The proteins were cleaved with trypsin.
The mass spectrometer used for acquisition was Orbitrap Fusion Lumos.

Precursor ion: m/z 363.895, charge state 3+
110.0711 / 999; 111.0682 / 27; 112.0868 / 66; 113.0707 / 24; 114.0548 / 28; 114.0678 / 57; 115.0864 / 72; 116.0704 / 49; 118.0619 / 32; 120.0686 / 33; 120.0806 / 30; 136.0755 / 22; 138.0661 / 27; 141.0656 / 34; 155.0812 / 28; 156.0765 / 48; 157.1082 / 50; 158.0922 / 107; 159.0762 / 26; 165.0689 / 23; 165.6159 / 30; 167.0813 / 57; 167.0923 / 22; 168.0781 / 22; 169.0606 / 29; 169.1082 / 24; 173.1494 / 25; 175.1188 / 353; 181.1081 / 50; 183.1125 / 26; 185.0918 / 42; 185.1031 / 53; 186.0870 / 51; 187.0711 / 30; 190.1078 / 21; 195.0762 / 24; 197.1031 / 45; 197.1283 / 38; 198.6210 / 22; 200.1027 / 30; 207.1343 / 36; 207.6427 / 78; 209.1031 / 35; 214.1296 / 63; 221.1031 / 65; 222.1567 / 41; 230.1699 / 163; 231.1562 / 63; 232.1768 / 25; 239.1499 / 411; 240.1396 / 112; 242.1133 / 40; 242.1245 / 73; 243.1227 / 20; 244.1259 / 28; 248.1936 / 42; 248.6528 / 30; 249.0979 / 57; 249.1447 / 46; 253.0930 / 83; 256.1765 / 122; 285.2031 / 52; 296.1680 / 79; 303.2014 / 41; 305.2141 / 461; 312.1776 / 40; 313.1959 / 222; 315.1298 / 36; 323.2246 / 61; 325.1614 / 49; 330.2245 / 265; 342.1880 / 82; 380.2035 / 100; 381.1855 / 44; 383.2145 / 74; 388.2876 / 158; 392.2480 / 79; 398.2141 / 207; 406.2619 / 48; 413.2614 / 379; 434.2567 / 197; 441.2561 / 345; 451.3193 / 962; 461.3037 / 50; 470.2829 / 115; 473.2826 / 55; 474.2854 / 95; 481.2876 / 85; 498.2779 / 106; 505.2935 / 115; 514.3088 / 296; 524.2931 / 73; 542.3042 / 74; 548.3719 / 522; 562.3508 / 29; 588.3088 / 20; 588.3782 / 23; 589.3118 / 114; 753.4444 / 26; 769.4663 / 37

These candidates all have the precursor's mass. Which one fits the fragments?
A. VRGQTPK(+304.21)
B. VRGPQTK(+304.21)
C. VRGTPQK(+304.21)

A
b and y ions matched to peaks: 6 for A, 3 for B and 3 for C.

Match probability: 95%
Fragment annotation: y1 (451.32), y2 (548.37), intact tag (305.21), b2-NH3 (239.15), a4 (413.26), b4 (441.26), a5 (514.31), b3 (313.20), b2 (256.18), internal RGQ (342.19), b3-NH3 (296.17), b5 (542.30), b5-H2O (524.29), immonium R-NH3 (112.09), a3 (285.20), b2-NH3++ (120.08)